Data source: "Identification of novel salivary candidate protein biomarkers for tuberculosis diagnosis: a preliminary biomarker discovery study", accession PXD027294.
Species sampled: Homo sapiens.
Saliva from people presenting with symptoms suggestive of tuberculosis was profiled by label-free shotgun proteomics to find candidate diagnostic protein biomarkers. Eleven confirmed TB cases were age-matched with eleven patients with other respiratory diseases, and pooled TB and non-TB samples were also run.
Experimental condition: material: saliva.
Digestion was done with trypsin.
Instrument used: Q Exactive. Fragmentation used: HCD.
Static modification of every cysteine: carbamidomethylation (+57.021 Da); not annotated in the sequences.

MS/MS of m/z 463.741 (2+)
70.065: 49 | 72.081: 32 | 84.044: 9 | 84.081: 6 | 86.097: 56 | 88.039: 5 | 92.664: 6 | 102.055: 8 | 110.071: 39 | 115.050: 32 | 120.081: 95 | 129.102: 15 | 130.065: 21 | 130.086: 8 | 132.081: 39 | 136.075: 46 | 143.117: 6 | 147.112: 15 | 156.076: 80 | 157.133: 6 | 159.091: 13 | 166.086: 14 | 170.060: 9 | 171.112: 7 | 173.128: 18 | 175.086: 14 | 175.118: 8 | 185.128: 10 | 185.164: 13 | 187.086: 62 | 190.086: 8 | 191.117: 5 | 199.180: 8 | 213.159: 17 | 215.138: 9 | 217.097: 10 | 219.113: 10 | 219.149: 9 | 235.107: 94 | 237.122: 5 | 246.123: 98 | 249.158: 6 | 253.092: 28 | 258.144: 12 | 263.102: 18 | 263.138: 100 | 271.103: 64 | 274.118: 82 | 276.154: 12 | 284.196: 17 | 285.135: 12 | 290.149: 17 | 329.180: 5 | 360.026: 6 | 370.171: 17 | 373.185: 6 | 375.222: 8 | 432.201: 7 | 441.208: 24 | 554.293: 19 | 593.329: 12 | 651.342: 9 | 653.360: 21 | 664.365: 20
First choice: SWVLAVDH, probability 99%
Elemental formula: C43H63N11O12; Share of listed intensity explained: 39%; Bonds covered: 6 of 7; From protein: Protein LEG1 homolog (LEG1, Q6P5S2); Position in protein: 239-246; Measured neutral mass: 925.467 Da; Specificity: one end was not made by the enzyme; Residues whose order the peaks leave open: S1-W2
Peaks accounted for:
| m/z | ion |
|---|---|
| 246.123 | a2 |
| 274.118 | b2 |
| 156.076 | y1 |
| 271.103 | y2 |
| 86.097 | immonium L/I |
| 110.071 | immonium H |
| 72.081 | immonium V |
| 253.092 | y2-H2O |
| 441.208 | y4 |
| 653.360 | y6 |
| 554.293 | y5 |
| 370.171 | y3 |
| 284.196 | int(VLA) |
| 159.091 | immonium W |
| 373.185 | b3 |
| 88.039 | immonium D |